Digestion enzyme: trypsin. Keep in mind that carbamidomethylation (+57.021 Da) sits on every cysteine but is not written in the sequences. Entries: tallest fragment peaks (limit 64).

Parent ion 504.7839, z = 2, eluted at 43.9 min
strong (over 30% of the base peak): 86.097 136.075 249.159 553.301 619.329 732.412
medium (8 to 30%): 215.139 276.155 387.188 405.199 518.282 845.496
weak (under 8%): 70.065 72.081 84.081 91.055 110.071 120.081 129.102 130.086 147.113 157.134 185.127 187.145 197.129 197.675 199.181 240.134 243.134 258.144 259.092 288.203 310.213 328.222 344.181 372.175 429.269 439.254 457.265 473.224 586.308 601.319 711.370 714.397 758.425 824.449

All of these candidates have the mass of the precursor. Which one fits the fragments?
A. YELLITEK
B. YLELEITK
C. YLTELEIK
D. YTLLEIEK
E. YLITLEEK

Final answer: E, YLITLEEK.

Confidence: confident, 99%
What each peak is: 147.113: y1, 276.155: y2, 405.199: y3, 518.282: y4, 619.329: y5, 732.412: y6, 845.496: y7, 129.102: y1-18, 130.086: y1-17, 258.144: y2-18, 387.188: y3-18, 601.319: y5-18, 714.397: y6-18, 249.159: a2, 187.145: IT-28 internal, 197.129: IT-18 internal, 215.139: IT internal, 243.134: LE internal, 259.092: EE internal, 310.213: LIT-18 internal, 328.222: LIT internal, 344.181: TLE internal, 372.175: LEE internal, 457.265: ITLE internal, 473.224: TLEE internal, 84.081: Imm-K-17, 86.097: Imm-L/I, 136.075: Imm-Y